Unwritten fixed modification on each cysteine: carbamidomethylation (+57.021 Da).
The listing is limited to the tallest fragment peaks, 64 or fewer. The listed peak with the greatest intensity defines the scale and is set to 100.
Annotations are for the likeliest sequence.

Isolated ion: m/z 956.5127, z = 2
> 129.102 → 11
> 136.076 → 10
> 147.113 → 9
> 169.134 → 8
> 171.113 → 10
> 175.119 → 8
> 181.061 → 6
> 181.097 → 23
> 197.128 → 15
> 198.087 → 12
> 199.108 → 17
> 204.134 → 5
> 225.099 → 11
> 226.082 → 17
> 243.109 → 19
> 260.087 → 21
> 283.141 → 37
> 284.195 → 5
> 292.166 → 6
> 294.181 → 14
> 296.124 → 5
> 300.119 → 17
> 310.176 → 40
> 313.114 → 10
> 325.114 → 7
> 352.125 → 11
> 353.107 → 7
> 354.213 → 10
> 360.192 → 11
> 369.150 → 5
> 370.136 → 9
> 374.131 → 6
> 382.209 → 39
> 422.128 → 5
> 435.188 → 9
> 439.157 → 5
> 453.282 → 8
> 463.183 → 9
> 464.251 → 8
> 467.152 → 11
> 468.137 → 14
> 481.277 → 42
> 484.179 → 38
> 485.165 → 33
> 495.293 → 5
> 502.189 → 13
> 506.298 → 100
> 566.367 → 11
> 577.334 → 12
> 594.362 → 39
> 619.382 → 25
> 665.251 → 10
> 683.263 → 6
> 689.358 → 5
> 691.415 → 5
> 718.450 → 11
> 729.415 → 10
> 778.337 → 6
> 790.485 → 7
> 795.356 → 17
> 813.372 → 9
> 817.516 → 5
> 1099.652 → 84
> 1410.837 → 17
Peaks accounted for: 147.113 y1 | 310.176 y2 | 506.298 y4 | 619.382 y5 | 718.450 y6 | 817.516 y7 | 1099.652 y10 | 1410.837 y13 | 243.109 b2 | 502.189 b5 | 813.372 b8 | 129.102 y1-H2O | 292.166 y2-H2O | 225.099 b2-H2O | 226.082 b2-NH3 | 313.114 b3-NH3 | 369.150 b4-H2O | 370.136 b4-NH3 | 484.179 b5-H2O | 485.165 b5-NH3 | 683.263 b7-NH3 | 795.356 b8-H2O | 169.134 internal PV-CO | 171.113 internal PT-CO | 181.097 internal PT-H2O | 197.128 internal PV | 199.108 internal PT | 260.087 internal SGD | 283.141 internal PGQ | 360.192 internal PVY | 374.131 internal NSGD | 382.209 internal PGQV | 481.277 internal PGQVV | 594.362 internal PGQVVL | 136.076 imm. Y
What it could be:
- QNSGDPTIPGQVVLPVYK (confidence 99%)
Chemical formula: C86H138N22O27; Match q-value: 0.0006; Order not fixed by the main ion series: Q1-N2, S3-D5, P6-I8, P9-Q11, P15-V16

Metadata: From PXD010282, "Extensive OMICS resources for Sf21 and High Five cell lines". The study's record names Spodoptera frugiperda and Trichoplusia ni. Sample conditions: strain: Sf21; material: cells; extract: tryptic peptides, high pH reversed-phase prefractionated; method: MaxQuant Andromeda peak list, HCD FTMS. Cleavage enzyme: trypsin. Fragment peaks have been charge-reduced to 1+ wherever their charge could be determined.